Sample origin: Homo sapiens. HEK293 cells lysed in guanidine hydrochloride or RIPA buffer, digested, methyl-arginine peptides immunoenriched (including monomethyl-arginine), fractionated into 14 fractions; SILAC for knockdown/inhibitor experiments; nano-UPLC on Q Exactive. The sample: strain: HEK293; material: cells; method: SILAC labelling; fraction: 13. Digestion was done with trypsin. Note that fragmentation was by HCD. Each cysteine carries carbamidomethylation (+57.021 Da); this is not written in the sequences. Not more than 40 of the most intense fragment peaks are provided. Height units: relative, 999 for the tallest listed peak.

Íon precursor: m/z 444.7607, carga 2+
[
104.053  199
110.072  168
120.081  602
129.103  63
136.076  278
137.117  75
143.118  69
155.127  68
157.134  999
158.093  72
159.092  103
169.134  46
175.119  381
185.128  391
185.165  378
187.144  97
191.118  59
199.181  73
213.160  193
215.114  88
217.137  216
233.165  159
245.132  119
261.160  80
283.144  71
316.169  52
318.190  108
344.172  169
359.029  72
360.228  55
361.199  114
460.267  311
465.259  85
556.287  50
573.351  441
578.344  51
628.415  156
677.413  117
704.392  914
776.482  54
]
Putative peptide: AIMLVWR 99%
Modifications: none
Formula: C42H69N11O8S
Precursor mass error: +1.9 ppm
Share of listed intensity explained: 65%
From protein: Bromodomain-containing protein 8 (BRD8, Q9H0E9)
Position in protein: 715-721
Organism: Homo sapiens
Measured neutral mass: 887.507 Da
Assignments:
m/z 175.119: y1
m/z 361.199: y2
m/z 460.267: y3
m/z 573.351: y4
m/z 704.392: y5
m/z 185.128: b2
m/z 316.169: b3
m/z 158.093: y1-NH3
m/z 344.172: y2-NH3
m/z 157.134: a2
m/z 185.165: internal LV-CO
m/z 213.160: internal LV
m/z 217.137: internal IM-CO
m/z 245.132: internal IM
m/z 104.053: imm(M)
m/z 159.092: imm(W)